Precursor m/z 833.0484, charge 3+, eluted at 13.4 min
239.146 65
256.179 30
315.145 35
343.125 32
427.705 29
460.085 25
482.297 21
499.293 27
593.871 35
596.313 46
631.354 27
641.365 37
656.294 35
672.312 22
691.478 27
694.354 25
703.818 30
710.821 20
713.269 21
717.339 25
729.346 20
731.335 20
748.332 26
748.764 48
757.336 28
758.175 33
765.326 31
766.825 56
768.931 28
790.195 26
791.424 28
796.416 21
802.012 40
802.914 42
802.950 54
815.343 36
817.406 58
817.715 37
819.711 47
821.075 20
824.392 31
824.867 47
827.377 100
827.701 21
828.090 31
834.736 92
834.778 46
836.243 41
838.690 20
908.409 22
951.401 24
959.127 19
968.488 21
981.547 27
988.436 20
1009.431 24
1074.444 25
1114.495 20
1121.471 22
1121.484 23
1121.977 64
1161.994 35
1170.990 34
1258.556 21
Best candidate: VRPQDSIGDEASEEMSSSSSSRR (0.90)
Modifications: none
Molecular formula: C96H161N33O43S
Monoisotopic mass: 2496.1147 Da
Precursor mass error: +3.5 ppm
Intensity explained: 23%
Residues whose order the peaks leave open: V1-R2, P3-D5, S6-I7, G8-D9, E10-E14, M15-R22
Explained peaks: 239.146 -> b2-NH3, 256.179 -> b2, 596.313 -> b5, 656.294 -> y12-H2O++, 748.332 -> b14-H2O++, 757.336 -> b14++, 765.326 -> y14++, 796.416 -> b7, 827.377 -> precursor-NH3+++, 951.401 -> y18++, 968.488 -> b9, 1121.484 -> y21++, 1161.994 -> b22++

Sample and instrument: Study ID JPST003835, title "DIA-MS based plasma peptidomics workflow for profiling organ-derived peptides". This one is from Mus musculus. The sample: material: muscle; extract: endogenous peptide extract. No protease was used to prepare these peptides. The mass spectrometer used for acquisition was timsTOF HT.